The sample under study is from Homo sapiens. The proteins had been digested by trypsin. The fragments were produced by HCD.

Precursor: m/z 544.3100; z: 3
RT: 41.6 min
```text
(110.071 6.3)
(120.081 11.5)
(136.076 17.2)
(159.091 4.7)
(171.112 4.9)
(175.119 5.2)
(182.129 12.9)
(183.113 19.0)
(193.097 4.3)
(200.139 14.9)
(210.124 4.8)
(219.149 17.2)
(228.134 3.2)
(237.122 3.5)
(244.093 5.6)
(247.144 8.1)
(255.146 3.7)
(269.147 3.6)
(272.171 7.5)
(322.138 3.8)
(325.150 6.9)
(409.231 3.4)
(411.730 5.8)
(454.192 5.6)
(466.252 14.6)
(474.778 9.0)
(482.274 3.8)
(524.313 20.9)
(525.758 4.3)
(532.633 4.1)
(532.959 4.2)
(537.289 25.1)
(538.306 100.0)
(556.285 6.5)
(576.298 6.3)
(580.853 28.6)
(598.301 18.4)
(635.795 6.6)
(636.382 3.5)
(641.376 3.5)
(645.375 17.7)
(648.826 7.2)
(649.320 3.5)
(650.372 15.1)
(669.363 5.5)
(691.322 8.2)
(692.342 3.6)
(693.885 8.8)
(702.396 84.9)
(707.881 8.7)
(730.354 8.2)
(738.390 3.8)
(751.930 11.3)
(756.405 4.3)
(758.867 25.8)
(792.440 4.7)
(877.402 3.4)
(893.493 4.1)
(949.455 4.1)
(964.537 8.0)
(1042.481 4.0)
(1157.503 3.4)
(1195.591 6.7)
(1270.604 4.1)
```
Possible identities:
1. QVNELVRAALAGHPR: confident, 99%
Modifications: none | Elemental formula: C70H119N25O20 | Intensity explained: 60% | Observed mass: 1629.908 Da | Residues the ladder does not order: none
Peak assignments:
* 175.119 = y_1
* 272.171 = y_2
* 409.231 = y_3
* 466.252 = y_4
* 537.289 = y_5
* 269.147 = y_5^2
* 650.372 = y_6
* 792.440 = y_8
* 474.778 = y_9^2
* 524.313 = y_10^2
* 580.853 = y_11^2
* 645.375 = y_12^2
* 702.396 = y_13^2
* 751.930 = y_14^2
* 228.134 = b_2
* 255.146 = y_2-NH3
* 693.885 = y_13-NH3^2
* 210.124 = b_2-H2O
* 325.150 = b_3-NH3
* 454.192 = b_4-NH3
* 411.730 = b_7-NH3^2
* 482.274 = b_9-H2O^2
* 200.139 = a_2
* 538.306 = precursor-H2O^3
* 244.093 = internal-NE
* 110.071 = H immonium